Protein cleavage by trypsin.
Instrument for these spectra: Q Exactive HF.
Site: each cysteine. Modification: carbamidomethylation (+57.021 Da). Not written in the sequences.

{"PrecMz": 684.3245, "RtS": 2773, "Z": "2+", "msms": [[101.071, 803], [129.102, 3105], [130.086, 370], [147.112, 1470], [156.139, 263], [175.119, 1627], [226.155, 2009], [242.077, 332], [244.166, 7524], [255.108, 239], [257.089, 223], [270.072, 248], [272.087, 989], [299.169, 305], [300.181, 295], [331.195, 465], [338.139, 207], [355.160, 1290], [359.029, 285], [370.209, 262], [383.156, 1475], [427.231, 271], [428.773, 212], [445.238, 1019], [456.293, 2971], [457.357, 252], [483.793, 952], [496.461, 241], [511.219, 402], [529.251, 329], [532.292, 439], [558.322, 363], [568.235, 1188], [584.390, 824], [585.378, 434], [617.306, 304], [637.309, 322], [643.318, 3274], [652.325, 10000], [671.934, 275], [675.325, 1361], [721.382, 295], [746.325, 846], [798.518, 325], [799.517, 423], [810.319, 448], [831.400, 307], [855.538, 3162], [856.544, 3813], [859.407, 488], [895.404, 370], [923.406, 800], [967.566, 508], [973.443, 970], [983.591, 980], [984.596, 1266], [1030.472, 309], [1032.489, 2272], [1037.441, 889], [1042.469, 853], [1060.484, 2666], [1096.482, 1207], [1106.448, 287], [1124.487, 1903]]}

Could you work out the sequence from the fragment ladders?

The precursor ion (m/z 684.3245, charge 2+) has a neutral mass of 1366.634 Da.

y series, reading in from the C-terminus, initial value water plus a proton (19.018):
y1 147.112: +128.094 = K
y2 244.166: +97.054 = P
y3 331.195: +87.029 = S
y 445.238: +114.043 = perhaps N, or G + G
y 558.322: +113.084 = L/I
y 721.382: +163.060 = Y
From the final y ion to the whole peptide (MH+): 646.26 = an unread stretch

b ions read from the N-terminal end; the starting point is a proton (1.007):
b 810.319: +809.312 = an unread stretch
b 923.406: +113.087 = L/I
b 1037.441: +114.035 = perhaps N, or G + G
b 1124.487: +87.046 = S
The whole peptide (MH+ - H2O) lies 225.14 above the last b ion, matching a gap that could be K + P

Sequence with mass gaps: [646.26]YL[114.035]SPK. Read L as L or I.

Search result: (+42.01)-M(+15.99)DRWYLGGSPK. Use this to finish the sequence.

The gap of 646.26 is (+42.01)-M(+15.99)DRW, calculated 646.253.
The gap of 114.035 is GG, calculated 114.043.
Whole peptide: calculated 1366.634 Da, measured 1366.634.

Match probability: 99%
Explained peaks: y1-H2O+ = 129.102; y1-NH3+ = 130.086; y1+ = 147.112; y2-H2O+ = 226.155; y2+ = 244.166; y3+ = 331.195; y4-H2O+ = 370.209; y5-H2O+ = 427.231; y5+ = 445.238; y9++ = 532.292; y6+ = 558.322; precursor-CH4SO++ = 652.325; precursor-H2O++ = 675.325; y7+ = 721.382; b5-CH4SO+ = 746.325; b5+ = 810.319; b6-CH4SO+ = 859.407; a6+ = 895.404; b6+ = 923.406; b8-CH4SO+ = 973.443; b8+ = 1037.441; b9-CH4SO+ = 1060.484; a9+ = 1096.482; b9+ = 1124.487